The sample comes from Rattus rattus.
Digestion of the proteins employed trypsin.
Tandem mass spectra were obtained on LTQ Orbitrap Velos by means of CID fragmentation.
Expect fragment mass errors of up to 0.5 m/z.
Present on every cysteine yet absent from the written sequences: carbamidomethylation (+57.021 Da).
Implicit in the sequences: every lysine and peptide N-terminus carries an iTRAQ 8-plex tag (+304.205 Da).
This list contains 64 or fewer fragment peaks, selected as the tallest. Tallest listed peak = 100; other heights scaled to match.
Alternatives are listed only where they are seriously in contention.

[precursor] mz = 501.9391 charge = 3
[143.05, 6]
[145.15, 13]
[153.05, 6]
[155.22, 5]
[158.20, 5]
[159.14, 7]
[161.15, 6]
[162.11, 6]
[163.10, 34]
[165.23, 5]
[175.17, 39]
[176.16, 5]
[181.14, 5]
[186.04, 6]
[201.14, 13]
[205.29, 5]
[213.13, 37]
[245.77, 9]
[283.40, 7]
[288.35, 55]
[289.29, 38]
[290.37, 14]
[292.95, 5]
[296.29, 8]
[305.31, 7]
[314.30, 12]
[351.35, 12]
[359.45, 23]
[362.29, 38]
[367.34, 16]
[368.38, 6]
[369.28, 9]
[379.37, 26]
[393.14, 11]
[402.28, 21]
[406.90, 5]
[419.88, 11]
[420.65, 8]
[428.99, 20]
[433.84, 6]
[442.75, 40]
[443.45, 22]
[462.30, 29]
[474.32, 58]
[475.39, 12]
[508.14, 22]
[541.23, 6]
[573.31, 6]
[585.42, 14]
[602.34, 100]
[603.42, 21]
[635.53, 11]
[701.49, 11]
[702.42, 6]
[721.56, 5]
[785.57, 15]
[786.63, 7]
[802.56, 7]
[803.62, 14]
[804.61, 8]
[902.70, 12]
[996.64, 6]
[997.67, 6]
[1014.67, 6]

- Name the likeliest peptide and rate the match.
  GQPDTVQDALR
Assignment confidence: confident

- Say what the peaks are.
  y1-NH3 158.20, y1 175.17, b2²⁺ 245.77, y2 288.35, y6²⁺ 351.35, b1 362.29, b6-H2O²⁺ 442.75, a2 462.30, y4 474.32, y4+i 475.39, y9²⁺ 508.14, b8²⁺ 573.31, y5 602.34, y5+i 603.42, y6 701.49, b4 702.42, y7 802.56, b5 803.62, b5+i 804.61, y9 1014.67

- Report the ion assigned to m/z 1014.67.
  The signal at m/z 1014.67 is annotated y9: the last 9 residues (PDTVQDALR), charge 1+.

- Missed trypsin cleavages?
  The peptide contains none.

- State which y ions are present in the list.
  y1, y2, y4, y5, y6, y7 and y9.

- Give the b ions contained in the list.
  b1, b2, b4, b5 and b8.